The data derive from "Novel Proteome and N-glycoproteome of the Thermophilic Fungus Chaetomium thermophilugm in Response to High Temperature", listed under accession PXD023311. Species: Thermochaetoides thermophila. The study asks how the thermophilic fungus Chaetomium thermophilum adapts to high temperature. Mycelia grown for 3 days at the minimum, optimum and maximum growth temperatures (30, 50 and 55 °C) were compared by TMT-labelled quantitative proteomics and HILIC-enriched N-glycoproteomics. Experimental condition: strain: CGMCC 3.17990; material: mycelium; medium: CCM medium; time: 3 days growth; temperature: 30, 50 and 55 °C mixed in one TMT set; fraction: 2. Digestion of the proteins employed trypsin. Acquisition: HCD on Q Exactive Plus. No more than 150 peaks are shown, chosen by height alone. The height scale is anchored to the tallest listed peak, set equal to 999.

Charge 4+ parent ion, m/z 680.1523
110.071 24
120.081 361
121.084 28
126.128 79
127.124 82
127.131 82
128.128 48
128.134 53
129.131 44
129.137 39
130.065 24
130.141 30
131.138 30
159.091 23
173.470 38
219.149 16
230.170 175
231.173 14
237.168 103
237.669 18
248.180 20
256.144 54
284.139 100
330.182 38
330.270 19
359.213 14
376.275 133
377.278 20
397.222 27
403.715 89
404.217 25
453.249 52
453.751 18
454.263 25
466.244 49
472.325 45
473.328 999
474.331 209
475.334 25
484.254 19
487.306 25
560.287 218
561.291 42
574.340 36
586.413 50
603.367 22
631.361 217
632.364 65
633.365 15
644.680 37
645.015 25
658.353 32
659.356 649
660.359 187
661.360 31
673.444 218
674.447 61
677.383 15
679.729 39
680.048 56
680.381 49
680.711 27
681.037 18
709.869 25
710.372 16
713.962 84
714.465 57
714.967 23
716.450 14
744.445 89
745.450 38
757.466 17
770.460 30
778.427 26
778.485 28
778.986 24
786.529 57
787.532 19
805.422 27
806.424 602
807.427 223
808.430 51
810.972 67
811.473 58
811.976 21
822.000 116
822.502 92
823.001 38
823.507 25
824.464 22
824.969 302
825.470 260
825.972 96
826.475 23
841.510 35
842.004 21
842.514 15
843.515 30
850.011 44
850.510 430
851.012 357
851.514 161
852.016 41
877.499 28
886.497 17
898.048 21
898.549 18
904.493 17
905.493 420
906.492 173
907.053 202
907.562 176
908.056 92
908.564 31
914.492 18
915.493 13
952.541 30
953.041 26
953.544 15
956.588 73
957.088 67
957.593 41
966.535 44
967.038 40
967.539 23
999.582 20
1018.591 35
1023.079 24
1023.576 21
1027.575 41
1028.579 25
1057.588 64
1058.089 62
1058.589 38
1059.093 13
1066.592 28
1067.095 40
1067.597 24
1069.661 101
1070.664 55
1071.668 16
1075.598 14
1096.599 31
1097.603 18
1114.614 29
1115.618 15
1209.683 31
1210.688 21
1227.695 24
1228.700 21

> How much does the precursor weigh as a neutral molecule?
2716.580 Da. Working: subtract the proton mass 1.00728 from the m/z, then multiply by 4.

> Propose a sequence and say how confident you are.
- [TMT6plex]-ESNVFVIGSEK[TMT6plex]PWISLPK[TMT6plex]: 99%

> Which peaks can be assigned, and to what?
imm(F) at 120.081, imm(F) 13C at 121.084, reporter at 126.128, reporter at 127.124, reporter at 127.131, reporter at 128.128, reporter at 128.134, reporter at 129.131, reporter at 129.137, reporter at 130.141, reporter at 131.138, imm(W) at 159.091, intact tag at 230.170, intact tag 13C at 231.173, y_2 2+ at 237.168, y_2 2+ 13C at 237.669, internal PW-CO at 256.144, internal PW at 284.139, b_1 at 359.213, y_1 at 376.275, y_1 13C at 377.278, internal PWI at 397.222, y_2 at 473.328, y_2 13C at 474.331, y_2 13C2 at 475.334, internal PWIS at 484.254, internal EK[TMT6plex] at 487.306, b_3 at 560.287, b_3 13C at 561.291, internal SEK[TMT6plex] at 574.340, y_3 at 586.413, a_4 at 631.361, a_4 13C at 632.364, a_4 13C2 at 633.365, b_4 at 659.356, b_4 13C at 660.359, b_4 13C2 at 661.360, y_4 at 673.444, y_4 13C at 674.447, y_8 2+ at 713.962, y_8 2+ 13C at 714.465, y_8 2+ 13C2 at 714.967, a_5 at 778.427, y_9 2+ at 778.485, y_9 2+ 13C at 778.986, y_5 at 786.529, y_5 13C at 787.532, b_5 at 806.424, b_5 13C at 807.427, b_5 13C2 at 808.430, y_10 2+ at 822.000, y_10 2+ 13C at 822.502, y_10 2+ 13C2 at 823.001, y_10 2+ 13C3 at 823.507, b_11 2+ at 824.969, b_11 2+ 13C at 825.470, b_11 2+ 13C2 at 825.972, b_11 2+ 13C3 at 826.475, y_11-H2O 2+ at 841.510, y_11-H2O 2+ 13C at 842.004, y_11 2+ at 850.510, y_11 2+ 13C at 851.012, y_11 2+ 13C2 at 851.514, y_11 2+ 13C3 at 852.016, a_6 at 877.499, y_12-H2O 2+ at 898.048, y_12-H2O 2+ 13C at 898.549, b_6 at 905.493, b_6 13C at 906.492, y_12 2+ at 907.053, y_12 2+ 13C at 907.562, y_12 2+ 13C2 at 908.056, y_12 2+ 13C3 at 908.564, y_13 2+ at 956.588, y_13 2+ 13C at 957.088, y_13 2+ 13C2 at 957.593, b_13 2+ at 966.535, b_13 2+ 13C at 967.038, b_13 2+ 13C2 at 967.539, b_14 2+ at 1023.079, b_14 2+ 13C at 1023.576, b_8-H2O at 1057.588, b_8-H2O 13C at 1058.589, b_15 2+ at 1066.592, b_15 2+ 13C at 1067.095, b_15 2+ 13C2 at 1067.597, y_7 at 1069.661, y_7 13C at 1070.664, y_7 13C2 at 1071.668, b_8 at 1075.598, b_16-NH3 2+ at 1114.614

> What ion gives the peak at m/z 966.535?
mz=966.535; ion=b_13 2+; description=the first 13 residues (ESNVFVIGSEKPW), charge 2+

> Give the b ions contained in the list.
b1, b3, b4, b5, b6, b8, b11, b13, b14 and b15.

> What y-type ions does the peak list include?
y1, y2, y3, y4, y5, y7, y8, y9, y10, y11, y12 and y13.